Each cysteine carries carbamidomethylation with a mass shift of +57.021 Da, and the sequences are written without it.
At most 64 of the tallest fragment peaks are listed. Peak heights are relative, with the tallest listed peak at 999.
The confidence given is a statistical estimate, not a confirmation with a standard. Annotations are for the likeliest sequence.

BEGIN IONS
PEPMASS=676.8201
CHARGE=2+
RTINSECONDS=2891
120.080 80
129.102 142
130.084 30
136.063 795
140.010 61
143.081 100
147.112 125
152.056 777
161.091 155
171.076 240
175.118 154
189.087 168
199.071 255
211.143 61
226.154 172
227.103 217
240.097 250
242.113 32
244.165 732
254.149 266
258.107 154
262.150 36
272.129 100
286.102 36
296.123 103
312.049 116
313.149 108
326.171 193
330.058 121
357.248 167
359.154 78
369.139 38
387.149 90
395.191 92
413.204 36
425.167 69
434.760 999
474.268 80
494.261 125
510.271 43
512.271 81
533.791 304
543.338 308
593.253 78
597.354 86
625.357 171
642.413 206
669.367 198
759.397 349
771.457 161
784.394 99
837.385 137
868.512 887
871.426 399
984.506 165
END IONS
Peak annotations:
- y(1)+, 147.11
- y(2)+, 244.17
- y(3)+, 357.25
- y(6)+, 642.41
- y(7)+, 771.46
- y(8)+, 868.51
- y(8)++, 434.76
- b(2)+, 189.09
- y(1)-H2O+, 129.10
- y(1)-NH3+, 130.08
- y(2)-H2O+, 226.15
- y(10)-H3PO4++, 533.79
- b(2)-H2O+, 171.08
- b(3)-H3PO4+, 258.11
- b(4)-H3PO4+, 387.15
- a(2)+, 161.09
- internal PEV, 326.17
- internal PEVS, 413.20
- internal PEVSV, 512.27
- internal PEVSVL, 625.36
Leading candidate: TSS[Phospho]EPEVSVLPK [90%]; or TS[Phospho]SEPEVSVLPK [5%]
The doubt is over which residue is modified.
Calculated monoisotopic mass: 1351.6272 Da
Intensity explained: 46%
Cleavages seen: 7 of 11
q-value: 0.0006
From protein: PML-RARA-regulated adapter molecule 1 (PRAM1, Q96QH2)
Species: Homo sapiens

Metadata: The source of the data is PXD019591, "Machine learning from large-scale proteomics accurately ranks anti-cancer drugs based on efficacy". Sample from Homo sapiens. Sample conditions: material: cancer cell line. Digested with trypsin. Instrument = Q Exactive Plus.